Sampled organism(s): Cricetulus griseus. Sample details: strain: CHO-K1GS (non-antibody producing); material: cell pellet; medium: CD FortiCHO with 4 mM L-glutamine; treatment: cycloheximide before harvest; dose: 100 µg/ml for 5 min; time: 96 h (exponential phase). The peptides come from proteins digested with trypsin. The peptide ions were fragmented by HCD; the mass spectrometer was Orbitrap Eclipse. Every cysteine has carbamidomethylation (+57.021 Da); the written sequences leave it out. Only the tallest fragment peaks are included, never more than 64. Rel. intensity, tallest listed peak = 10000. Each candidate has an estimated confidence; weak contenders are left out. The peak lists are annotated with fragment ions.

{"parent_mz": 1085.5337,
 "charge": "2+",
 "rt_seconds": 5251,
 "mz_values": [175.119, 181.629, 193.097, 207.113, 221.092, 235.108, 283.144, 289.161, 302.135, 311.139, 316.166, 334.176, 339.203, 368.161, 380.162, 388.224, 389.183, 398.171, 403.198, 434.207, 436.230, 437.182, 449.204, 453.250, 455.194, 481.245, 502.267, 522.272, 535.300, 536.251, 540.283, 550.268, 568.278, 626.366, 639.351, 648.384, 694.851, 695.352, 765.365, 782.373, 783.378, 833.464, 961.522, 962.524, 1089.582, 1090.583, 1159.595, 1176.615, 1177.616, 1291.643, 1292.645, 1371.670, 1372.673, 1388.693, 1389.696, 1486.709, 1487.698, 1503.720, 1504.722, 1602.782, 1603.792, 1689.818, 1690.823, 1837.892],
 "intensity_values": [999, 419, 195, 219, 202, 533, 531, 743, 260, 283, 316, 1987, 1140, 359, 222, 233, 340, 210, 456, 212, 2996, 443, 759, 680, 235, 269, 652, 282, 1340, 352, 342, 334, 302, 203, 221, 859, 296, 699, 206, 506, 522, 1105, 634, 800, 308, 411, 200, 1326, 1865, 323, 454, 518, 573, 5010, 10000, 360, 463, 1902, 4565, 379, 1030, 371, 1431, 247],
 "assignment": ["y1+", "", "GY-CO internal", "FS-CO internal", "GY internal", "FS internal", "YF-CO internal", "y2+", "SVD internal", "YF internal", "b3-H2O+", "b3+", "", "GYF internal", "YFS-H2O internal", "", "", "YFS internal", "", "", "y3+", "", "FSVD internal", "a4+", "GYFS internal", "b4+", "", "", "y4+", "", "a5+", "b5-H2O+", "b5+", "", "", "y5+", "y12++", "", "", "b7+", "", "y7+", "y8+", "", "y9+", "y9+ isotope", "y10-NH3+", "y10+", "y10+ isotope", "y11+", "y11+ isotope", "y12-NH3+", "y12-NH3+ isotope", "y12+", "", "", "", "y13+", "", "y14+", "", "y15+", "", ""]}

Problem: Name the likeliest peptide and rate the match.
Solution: LGYFSVDPDSQQGQLVFNR (prob. 99%)

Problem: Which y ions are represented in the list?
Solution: y1, y2, y3, y4, y5, y7, y8, y9, y10, y11, y12, y13, y14 and y15.

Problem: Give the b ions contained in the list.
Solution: b3, b4, b5 and b7.